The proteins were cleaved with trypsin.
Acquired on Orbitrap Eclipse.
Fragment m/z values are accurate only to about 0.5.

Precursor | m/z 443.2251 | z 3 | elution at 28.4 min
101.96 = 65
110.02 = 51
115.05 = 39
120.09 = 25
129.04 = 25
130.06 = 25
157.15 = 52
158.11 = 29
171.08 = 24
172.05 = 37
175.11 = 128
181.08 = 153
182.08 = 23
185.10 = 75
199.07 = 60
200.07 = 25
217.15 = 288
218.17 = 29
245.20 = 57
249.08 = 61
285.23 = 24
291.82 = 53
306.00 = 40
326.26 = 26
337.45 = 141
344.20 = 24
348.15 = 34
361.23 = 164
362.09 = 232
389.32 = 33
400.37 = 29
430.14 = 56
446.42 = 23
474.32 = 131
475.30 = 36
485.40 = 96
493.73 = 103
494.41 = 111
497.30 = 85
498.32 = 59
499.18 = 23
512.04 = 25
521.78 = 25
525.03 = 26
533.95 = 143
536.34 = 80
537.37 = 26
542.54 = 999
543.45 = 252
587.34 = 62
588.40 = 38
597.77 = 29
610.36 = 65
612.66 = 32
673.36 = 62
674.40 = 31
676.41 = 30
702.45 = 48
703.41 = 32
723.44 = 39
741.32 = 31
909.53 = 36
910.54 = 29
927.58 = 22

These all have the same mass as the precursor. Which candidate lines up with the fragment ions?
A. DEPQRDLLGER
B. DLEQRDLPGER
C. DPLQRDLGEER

Candidate A, DEPQRDLLGER.

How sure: 99%
Matched peaks: y1-H2O = 157.15, y1 = 175.11, y3^2 = 181.08, a2 = 217.15, b2 = 245.20, y3-NH3 = 344.20, y3 = 361.23, y9^3 or b6-H2O^2 = 362.09, y4 = 474.32, y8^2 = 493.73, y9^2 = 542.54, y5 = 587.34, y6 = 702.45, b6 = 741.32